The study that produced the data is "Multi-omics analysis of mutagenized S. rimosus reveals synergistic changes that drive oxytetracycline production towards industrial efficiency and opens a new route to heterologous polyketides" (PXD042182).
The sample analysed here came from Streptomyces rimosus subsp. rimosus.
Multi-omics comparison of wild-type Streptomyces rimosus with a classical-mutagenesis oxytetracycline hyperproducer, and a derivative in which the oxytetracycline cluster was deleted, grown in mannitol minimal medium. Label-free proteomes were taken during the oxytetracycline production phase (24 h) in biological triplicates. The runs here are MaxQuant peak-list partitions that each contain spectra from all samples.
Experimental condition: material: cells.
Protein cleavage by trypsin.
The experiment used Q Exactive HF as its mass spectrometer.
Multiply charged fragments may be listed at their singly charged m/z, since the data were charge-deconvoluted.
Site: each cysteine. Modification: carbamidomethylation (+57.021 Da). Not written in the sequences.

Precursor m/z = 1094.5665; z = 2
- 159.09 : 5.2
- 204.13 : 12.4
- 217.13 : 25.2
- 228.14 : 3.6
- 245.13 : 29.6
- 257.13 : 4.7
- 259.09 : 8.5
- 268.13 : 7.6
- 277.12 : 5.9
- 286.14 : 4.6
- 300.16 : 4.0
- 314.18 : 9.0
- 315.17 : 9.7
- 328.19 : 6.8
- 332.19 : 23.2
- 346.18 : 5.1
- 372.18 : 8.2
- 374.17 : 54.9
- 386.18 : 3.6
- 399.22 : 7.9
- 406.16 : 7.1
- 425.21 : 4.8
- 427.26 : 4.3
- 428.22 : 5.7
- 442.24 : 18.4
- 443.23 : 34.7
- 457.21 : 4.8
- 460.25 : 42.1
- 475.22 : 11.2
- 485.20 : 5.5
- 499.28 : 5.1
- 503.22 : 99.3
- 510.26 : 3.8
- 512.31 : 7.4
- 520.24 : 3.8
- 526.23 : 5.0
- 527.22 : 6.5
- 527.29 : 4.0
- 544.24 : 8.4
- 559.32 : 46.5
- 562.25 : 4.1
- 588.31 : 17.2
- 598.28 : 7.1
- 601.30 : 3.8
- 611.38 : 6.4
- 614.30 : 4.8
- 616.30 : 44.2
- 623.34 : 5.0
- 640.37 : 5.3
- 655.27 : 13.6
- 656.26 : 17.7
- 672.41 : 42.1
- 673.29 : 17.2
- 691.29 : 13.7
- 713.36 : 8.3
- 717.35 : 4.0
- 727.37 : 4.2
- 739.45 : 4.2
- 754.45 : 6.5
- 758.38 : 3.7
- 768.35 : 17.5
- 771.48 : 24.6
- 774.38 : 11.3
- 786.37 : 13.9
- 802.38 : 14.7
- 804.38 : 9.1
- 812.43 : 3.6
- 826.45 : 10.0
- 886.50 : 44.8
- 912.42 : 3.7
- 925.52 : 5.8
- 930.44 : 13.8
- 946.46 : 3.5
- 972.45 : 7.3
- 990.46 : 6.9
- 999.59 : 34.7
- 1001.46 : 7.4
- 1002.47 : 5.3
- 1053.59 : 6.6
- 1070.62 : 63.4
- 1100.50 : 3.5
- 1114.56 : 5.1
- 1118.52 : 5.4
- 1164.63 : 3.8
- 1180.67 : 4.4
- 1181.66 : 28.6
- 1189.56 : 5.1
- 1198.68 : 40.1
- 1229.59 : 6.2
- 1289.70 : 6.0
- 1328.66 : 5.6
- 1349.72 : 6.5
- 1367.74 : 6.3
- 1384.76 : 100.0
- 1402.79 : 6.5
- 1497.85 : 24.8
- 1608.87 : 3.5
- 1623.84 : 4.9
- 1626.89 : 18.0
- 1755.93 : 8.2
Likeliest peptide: STPFEEIWQAIDVLVQQGK (99%)
Elemental formula: C100H154N24O31; Monoisotopic mass: 2187.1212 Da; Error: -1.3 ppm; Matched intensity: 79%; Residues the ladder does not order: S1-P3, G18-K19
What each peak is: immonium W (159.09), y2 (204.13), int. PF-CO (217.13), int. VQ (228.14), int. PF (245.13), int. QQ (257.13), int. EE (259.09), b3-H2O (268.13), int. FE (277.12), b3 (286.14), int. AID (300.16), y3-H2O (314.18), int. IDV (328.19), y3 (332.19), int. TPF (346.18), int. EEI (372.18), int. PFE (374.17), int. WQA (386.18), int. AIDV (399.22), int. FEE (406.16), int. DVLV (427.26), int. QAID (428.22), y4-H2O (442.24), y4-NH3 (443.23), y4 (460.25), int. TPFE (475.22), int. PFEE (503.22), b5-H2O (544.24), y5 (559.32), b5 (562.25), int. PFEEI (616.30), y6 (672.41), b6-H2O (673.29), b6 (691.29), y7-NH3 (754.45), y7 (771.48), b7-H2O (786.37), int. PFEEIW (802.38), b7 (804.38), y8 (886.50), b8-H2O (972.45), b8 (990.46), y9 (999.59), y10-NH3 (1053.59), y10 (1070.62), b9-H2O (1100.50), b9 (1118.52), y11-H2O (1180.67), y11-NH3 (1181.66), b10 (1189.56), y11 (1198.68), y12-NH3 (1367.74), y12 (1384.76), y13 (1497.85), y14-H2O (1608.87), y14 (1626.89), y15 (1755.93)